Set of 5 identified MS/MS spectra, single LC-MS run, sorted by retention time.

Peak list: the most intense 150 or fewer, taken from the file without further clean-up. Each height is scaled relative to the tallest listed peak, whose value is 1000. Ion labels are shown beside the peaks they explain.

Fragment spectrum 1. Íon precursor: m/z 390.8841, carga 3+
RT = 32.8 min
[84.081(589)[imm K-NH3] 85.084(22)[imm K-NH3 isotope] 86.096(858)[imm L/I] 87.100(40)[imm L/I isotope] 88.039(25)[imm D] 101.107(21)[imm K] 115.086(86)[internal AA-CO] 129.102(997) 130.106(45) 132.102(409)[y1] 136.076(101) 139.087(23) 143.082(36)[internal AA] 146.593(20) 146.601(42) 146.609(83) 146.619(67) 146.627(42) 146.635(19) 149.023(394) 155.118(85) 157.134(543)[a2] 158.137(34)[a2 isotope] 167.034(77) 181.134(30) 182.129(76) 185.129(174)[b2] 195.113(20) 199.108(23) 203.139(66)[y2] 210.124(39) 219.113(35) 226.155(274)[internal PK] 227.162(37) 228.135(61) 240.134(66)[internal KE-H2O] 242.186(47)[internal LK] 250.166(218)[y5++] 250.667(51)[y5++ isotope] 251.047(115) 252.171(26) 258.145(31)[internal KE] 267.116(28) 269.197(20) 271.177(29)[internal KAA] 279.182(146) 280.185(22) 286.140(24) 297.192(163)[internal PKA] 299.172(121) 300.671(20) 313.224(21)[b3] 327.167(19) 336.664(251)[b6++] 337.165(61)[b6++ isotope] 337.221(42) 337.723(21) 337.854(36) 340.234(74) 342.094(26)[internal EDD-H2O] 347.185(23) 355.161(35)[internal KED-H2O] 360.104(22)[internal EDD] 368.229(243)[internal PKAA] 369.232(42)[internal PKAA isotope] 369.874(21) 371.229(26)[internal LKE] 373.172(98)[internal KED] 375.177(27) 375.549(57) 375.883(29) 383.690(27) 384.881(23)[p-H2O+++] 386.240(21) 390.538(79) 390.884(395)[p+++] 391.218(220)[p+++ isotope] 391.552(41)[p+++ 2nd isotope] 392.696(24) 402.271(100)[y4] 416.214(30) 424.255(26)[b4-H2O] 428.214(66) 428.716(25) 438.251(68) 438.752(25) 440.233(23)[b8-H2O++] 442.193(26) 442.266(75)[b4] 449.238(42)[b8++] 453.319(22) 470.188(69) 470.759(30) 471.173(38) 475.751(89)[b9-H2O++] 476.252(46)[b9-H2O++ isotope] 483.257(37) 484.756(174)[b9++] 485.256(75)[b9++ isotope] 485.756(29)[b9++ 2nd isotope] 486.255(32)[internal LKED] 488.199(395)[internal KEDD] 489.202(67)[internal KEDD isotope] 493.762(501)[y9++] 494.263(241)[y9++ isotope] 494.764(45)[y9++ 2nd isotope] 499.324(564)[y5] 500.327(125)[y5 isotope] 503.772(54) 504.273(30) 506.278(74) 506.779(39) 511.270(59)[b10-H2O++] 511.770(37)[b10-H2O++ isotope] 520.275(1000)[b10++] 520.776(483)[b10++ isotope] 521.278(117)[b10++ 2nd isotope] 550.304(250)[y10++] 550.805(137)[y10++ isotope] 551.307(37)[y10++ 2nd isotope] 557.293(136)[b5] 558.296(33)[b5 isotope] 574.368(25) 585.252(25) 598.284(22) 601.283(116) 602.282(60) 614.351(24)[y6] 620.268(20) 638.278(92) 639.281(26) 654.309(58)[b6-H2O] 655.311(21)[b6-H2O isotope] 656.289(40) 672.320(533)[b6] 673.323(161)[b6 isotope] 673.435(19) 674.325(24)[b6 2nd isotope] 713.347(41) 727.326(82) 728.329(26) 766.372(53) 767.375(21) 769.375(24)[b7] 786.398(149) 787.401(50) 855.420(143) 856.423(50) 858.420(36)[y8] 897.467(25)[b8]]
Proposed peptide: ALKEDDPKAAL
Conf.: 99%
Next best: none in contention
Formula: C51H87N13O18
Precursor error: +1.1 ppm
Bond coverage: 10 of 10

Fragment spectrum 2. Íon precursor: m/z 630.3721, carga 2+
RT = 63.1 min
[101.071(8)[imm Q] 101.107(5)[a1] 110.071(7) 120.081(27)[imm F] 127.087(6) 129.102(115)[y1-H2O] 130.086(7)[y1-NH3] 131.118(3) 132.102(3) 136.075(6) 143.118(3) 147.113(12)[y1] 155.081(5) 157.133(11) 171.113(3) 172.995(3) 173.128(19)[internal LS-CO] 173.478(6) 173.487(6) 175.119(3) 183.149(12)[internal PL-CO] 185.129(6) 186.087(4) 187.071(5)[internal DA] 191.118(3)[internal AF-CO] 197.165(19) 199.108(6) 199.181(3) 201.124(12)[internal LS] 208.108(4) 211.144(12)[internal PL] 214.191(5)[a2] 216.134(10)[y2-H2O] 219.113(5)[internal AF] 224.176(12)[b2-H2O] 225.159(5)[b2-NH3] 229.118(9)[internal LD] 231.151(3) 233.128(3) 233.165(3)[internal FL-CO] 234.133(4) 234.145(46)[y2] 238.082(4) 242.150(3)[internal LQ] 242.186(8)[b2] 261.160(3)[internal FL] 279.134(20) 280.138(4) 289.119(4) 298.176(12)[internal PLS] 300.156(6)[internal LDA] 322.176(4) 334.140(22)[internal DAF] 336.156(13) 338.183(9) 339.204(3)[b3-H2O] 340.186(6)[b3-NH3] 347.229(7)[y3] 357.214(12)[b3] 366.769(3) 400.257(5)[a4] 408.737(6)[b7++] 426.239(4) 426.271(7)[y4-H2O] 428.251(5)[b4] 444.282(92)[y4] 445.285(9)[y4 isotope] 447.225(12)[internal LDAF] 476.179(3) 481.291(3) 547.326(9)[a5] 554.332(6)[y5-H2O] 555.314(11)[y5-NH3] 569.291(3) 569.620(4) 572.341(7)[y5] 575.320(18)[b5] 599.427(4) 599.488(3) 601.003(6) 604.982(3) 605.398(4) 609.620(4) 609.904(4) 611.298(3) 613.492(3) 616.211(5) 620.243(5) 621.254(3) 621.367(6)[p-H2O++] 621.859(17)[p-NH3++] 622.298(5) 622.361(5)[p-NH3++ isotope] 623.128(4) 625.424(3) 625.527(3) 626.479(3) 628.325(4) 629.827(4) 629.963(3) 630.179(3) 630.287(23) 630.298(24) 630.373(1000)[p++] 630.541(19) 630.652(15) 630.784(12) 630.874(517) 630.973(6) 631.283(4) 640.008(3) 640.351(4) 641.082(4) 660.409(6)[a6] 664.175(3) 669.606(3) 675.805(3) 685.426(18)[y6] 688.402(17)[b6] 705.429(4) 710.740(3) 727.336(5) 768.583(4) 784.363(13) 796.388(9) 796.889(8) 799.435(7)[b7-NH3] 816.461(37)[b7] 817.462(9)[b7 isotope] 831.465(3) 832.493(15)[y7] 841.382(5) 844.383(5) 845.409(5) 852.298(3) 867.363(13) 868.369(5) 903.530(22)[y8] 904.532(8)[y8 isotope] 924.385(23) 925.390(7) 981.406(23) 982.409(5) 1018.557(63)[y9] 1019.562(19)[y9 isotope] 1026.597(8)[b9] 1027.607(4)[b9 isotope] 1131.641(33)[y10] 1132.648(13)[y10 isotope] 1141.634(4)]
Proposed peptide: KLDAFLQPLSK
Conf.: 99%
Next best: none in contention
Formula: C59H98N14O16
Precursor error: +0.9 ppm
Bond coverage: 10 of 10

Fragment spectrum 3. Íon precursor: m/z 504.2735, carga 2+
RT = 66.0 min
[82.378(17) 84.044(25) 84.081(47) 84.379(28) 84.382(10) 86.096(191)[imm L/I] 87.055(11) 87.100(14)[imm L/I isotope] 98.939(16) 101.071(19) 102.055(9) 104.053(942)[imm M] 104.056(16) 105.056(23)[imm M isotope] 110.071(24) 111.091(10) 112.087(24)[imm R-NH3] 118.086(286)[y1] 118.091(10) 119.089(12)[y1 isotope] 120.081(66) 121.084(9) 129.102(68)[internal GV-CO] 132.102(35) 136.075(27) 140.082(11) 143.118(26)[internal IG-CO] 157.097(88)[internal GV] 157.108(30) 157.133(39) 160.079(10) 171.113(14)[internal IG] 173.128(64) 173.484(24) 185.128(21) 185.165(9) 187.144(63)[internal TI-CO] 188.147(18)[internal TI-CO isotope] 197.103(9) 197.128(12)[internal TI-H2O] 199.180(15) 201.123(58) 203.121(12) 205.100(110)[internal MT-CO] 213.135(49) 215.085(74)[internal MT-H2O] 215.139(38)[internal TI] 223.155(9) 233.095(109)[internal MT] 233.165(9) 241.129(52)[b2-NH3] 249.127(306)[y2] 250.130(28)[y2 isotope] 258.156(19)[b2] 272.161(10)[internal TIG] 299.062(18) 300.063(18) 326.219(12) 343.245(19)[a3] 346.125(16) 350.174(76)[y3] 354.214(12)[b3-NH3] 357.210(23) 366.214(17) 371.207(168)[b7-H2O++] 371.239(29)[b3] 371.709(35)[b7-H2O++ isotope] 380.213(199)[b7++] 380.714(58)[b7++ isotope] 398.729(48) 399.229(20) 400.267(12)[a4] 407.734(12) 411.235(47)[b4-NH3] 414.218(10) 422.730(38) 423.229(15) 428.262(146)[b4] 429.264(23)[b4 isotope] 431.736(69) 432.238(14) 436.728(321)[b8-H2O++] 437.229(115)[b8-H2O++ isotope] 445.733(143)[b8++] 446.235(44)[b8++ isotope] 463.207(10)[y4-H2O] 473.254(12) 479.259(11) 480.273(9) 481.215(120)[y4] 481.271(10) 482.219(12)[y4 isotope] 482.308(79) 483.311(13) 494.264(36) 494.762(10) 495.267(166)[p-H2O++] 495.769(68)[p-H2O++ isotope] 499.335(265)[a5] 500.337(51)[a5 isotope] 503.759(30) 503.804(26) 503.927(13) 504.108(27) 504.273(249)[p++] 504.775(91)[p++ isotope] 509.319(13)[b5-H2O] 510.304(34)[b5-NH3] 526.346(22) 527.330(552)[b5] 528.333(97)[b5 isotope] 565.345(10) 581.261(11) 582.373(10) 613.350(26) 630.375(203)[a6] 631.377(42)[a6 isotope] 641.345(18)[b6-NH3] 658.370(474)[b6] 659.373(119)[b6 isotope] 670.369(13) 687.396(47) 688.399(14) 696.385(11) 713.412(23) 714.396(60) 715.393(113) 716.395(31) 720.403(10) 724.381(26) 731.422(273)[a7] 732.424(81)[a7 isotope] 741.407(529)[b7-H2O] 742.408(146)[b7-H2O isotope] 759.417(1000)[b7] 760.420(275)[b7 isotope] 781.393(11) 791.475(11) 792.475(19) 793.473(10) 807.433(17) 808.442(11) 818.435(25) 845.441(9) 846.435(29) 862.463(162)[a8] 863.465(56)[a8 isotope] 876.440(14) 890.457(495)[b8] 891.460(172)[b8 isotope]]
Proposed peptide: RTIGVMTMV
Conf.: 99%
Next best: none in contention
Formula: C42H78N12O12S2
Precursor error: +2.1 ppm
Bond coverage: 7 of 8

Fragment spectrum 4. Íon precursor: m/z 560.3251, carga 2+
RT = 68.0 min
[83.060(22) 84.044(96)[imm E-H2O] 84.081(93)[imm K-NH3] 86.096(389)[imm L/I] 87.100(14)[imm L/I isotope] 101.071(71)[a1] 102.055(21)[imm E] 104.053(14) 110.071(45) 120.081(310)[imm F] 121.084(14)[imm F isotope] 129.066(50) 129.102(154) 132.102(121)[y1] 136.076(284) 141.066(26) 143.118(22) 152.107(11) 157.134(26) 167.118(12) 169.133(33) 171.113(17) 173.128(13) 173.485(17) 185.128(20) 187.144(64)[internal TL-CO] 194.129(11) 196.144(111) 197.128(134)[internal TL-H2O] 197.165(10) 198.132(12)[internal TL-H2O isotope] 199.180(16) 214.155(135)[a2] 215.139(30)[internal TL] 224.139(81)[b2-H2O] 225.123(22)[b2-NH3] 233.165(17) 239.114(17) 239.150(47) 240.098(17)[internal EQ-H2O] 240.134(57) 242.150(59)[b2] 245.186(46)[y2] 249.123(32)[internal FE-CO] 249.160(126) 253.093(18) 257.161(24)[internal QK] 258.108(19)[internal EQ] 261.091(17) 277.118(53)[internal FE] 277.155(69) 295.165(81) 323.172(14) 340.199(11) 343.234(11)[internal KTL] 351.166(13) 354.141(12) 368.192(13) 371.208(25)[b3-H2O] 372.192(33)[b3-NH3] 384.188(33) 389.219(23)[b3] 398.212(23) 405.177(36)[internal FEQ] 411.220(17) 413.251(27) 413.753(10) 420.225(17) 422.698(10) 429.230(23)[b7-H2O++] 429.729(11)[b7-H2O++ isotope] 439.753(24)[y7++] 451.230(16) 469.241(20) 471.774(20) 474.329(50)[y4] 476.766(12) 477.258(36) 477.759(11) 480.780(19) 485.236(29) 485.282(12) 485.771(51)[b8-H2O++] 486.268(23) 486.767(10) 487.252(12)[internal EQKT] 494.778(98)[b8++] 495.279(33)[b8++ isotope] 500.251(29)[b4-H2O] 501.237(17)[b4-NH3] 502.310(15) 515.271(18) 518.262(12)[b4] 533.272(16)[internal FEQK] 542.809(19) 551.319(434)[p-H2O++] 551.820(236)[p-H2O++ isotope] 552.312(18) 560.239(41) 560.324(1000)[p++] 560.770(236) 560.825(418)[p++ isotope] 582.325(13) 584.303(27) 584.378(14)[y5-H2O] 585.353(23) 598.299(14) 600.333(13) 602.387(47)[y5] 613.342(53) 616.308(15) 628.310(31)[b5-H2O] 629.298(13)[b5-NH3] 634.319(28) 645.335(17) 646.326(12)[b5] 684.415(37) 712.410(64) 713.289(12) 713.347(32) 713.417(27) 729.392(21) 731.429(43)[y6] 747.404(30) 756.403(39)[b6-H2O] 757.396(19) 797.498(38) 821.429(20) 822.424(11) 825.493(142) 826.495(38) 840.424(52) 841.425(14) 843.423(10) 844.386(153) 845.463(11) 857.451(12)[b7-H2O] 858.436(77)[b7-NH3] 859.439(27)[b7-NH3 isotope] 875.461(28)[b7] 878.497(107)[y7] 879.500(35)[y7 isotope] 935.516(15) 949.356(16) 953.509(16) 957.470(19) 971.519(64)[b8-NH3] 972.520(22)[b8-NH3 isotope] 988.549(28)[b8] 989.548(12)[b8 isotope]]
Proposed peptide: QLFEQKTLL
Conf.: 99%
Next best: none in contention
Formula: C52H86N12O15
Precursor error: +1.9 ppm
Bond coverage: 6 of 8
Probable co-eluting peptide: YLMEVTHDL/2 at m/z 560.77, with b2 277.155, y3 384.188, y4 485.236, y5 584.303, y6 713.347, y7 844.386, y8 957.470

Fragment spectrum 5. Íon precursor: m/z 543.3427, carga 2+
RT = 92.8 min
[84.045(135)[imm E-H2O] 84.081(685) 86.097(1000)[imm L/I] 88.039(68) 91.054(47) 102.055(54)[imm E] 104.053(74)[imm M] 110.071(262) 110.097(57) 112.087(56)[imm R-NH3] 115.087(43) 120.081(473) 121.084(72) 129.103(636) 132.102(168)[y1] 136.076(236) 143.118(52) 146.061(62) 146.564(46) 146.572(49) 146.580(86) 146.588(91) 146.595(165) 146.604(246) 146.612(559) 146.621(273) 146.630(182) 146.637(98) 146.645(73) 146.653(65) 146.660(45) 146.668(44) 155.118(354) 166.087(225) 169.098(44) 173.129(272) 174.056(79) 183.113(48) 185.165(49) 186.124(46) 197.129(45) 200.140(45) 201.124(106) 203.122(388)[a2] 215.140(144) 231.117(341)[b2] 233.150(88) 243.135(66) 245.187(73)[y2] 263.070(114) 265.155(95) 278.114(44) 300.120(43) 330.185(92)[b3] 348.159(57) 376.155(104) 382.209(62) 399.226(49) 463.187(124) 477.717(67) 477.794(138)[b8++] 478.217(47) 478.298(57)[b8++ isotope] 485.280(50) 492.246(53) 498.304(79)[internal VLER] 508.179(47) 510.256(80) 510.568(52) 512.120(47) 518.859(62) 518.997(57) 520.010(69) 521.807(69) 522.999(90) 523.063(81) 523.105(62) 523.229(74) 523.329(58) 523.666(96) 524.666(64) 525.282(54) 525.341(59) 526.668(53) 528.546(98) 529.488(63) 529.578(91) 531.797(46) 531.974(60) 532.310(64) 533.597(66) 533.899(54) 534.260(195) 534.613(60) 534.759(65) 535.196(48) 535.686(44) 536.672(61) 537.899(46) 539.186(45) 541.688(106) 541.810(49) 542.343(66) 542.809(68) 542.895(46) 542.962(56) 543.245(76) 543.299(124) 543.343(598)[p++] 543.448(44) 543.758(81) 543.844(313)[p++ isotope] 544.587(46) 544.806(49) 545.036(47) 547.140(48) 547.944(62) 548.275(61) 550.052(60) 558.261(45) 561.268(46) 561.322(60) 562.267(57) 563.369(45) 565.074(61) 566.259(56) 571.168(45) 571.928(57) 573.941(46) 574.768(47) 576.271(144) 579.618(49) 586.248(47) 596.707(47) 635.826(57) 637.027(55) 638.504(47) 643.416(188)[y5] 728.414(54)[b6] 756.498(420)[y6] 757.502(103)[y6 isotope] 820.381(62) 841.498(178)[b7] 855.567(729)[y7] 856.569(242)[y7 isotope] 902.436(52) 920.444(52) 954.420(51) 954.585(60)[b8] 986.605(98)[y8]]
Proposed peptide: VMVLERILL
Conf.: 99%
Next best: none in contention
Formula: C50H92N12O12S
Precursor error: +2.8 ppm
Bond coverage: 7 of 8

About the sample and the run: Sample source (organism): Homo sapiens. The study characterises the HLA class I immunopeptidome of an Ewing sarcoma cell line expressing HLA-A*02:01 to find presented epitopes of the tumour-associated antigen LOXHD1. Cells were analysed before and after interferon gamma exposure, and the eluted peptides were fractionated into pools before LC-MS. Recorded for this sample: run type: fraction series; strain: SK-N-MC expressing HLA-A*02:01; material: cells; health: Ewing sarcoma; treatment: interferon gamma; dose: 100 IU/mL; time: 24 h; extract: HLA class I peptides (bb7.2 immunoprecipitation); fraction: 3. No protease was used to prepare these peptides. Spectra were recorded on Orbitrap Fusion using HCD fragmentation.